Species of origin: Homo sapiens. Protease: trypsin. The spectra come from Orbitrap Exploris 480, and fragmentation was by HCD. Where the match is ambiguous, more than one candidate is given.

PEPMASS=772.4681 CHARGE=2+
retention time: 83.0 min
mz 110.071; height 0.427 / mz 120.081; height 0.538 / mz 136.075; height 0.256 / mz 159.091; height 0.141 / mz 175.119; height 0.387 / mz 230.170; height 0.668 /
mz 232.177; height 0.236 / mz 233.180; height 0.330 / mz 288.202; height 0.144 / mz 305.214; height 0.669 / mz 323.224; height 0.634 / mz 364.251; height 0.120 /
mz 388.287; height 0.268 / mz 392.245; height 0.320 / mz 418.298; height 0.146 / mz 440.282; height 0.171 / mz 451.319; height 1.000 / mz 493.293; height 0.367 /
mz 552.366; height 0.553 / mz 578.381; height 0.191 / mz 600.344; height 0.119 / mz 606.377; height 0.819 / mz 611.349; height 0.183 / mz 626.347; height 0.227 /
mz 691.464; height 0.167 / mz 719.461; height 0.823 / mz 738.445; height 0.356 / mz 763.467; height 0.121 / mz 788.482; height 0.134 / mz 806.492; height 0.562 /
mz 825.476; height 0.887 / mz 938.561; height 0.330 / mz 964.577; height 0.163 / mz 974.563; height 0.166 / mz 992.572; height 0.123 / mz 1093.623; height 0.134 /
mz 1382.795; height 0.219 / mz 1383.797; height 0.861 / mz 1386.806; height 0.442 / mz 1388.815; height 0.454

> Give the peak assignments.
451.32 y1 +K(tmtpro); 552.37 y2 +T; 738.45 y3 +W; 825.48 y4 +S; 938.56 y5 +I; 392.25 b1 +(tmtpro)-S; 493.29 b2 +T; 606.38 b3 +L; 719.46 b4 +I; 806.49 b5 +S; 992.57 b6 +W; 1093.62 b7 +T; 788.48 b5-18; 974.56 b6-18; 364.25 a1; 578.38 a3; 691.46 a4; 964.58 a6; 763.47 precursor-18(2+); 159.09 imm W; 305.21 whole tag

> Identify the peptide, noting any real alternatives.
(tmtpro)-STLISWTK(tmtpro) (0.99)

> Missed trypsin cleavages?
No, none.

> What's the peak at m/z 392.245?
The peak at m/z 392.245 is assigned to b1, which represents the first residue (S), charge 1+.

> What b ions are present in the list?
b1, b2, b3, b4, b5, b6 and b7.